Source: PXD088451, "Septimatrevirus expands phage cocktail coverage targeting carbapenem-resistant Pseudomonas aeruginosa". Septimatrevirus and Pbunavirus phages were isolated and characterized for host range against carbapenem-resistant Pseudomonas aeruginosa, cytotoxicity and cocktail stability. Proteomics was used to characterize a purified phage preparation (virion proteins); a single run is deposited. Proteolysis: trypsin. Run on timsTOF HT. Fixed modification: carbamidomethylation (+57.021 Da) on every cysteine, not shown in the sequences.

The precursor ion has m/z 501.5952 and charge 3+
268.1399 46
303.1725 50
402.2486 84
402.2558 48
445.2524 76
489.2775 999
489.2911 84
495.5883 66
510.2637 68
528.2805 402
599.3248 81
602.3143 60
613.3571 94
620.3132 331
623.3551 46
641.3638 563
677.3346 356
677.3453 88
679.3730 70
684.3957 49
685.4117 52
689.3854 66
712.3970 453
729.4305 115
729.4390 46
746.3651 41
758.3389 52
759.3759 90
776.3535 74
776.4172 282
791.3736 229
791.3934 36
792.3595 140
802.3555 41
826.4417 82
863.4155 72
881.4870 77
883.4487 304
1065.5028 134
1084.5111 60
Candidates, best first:
- IREELANGMSVQR, 0.99
Modified residues: none
Formula: C61H107N21O21S
Error: -2.2 ppm
Explained intensity: 68%
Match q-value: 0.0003
Order not fixed by the main ion series: I1-E4, Q12-R13
Annotated peaks: 489.2775 -> y4, 641.3638 -> b5, 712.3970 -> b6, 528.2805 -> b4, 677.3346 -> y6, 620.3132 -> y5, 883.4487 -> b8, 791.3736 -> y7, 402.2486 -> y3, 826.4417 -> b7, 510.2637 -> b4-18, 495.5883 -> p-18^3, 602.3143 -> y5-18, 1084.5111 -> b10-17, 303.1725 -> y2, 623.3551 -> b5-18